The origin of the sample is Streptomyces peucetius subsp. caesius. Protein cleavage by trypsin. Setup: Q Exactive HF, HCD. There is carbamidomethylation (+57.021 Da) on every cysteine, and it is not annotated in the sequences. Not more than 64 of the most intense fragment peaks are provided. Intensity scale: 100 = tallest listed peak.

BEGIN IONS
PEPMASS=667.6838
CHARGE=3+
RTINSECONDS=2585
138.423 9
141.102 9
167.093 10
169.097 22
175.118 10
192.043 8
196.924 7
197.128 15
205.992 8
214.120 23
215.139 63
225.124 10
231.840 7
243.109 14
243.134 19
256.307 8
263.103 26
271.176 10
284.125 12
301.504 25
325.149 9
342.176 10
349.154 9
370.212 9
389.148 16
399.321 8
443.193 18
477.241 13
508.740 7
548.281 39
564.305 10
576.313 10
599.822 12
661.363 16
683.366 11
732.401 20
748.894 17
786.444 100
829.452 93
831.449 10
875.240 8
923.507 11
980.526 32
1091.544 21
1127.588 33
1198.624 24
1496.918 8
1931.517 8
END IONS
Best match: VNQYGGAIAFGHPLASSGVR
Estimated confidence: 0.99
Mods: none; Formula: C89H137N27O26; Error: +3.4 ppm; Observed mass: 2000.030 Da; Stretches of unproven order: V1-N2, Y4-I8, P13-L14, S16-V19
What each peak is: 175.118 -> y1; 576.313 -> y6; 786.444 -> y8; 923.507 -> y9; 980.526 -> y10; 1127.588 -> y11; 564.305 -> y11++; 1198.624 -> y12; 599.822 -> y12++; 214.120 -> b2; 342.176 -> b3; 748.894 -> b15++; 683.366 -> y14-NH3++; 325.149 -> b3-NH3